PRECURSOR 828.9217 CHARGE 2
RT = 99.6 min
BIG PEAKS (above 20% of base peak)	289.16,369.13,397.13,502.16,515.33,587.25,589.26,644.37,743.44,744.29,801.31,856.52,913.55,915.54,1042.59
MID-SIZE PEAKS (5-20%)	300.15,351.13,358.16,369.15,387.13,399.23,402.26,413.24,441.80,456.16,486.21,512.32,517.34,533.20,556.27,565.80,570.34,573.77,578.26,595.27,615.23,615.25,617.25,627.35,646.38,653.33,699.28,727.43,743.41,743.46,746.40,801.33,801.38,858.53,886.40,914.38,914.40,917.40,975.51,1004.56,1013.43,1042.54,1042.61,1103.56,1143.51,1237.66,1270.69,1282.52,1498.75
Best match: [-17.0265]-QTC[+71.0371]DIEGLVELLNR, almost certain
PTMs: cyclisation to pyroglutamate on the N-terminus and propionamide on C3 | Precursor error: +6.0 ppm | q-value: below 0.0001 | From protein: Regulator of G-protein signaling 14 (RGS14, O43566) | Residues: 494-507 | Order taken from the database: Q1-C3, N13-R14
Interpreted peaks: {"y(2)+": 289.16, "y(4)+": 515.33, "y(5)+": 644.37, "y(6)+": 743.44, "y(7)+": 856.52, "y(8)+": 913.55, "y(9)+": 1042.59, "y(11)+": 1270.69, "b(3)+": 387.13, "b(4)+": 502.16, "b(5)+": 615.25, "b(6)+": 744.29, "b(7)+": 801.31, "b(8)+": 914.40, "y(5)-NH3+": 627.35, "b(3)-H2O+": 369.13, "a(5)+": 587.25, "a(8)+": 886.40, "int IEG": 300.15, "int DIE": 358.16, "int IEGL": 413.24}

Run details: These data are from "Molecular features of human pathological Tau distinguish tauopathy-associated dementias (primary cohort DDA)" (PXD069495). Sample origin: Homo sapiens. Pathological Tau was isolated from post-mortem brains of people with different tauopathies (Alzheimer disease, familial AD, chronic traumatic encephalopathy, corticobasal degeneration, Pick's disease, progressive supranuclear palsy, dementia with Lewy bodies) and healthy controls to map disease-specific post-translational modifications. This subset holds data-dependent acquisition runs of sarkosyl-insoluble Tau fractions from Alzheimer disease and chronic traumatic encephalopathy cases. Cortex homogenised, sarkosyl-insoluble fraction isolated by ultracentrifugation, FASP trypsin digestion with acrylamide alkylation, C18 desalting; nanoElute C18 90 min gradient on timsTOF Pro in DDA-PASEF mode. Experimental condition: material: cerebral cortex; clinical group: chronic traumatic encephalopathy; extract: sarkosyl-insoluble fraction. Proteolysis was carried out with trypsin. The peptides were measured on timsTOF Pro.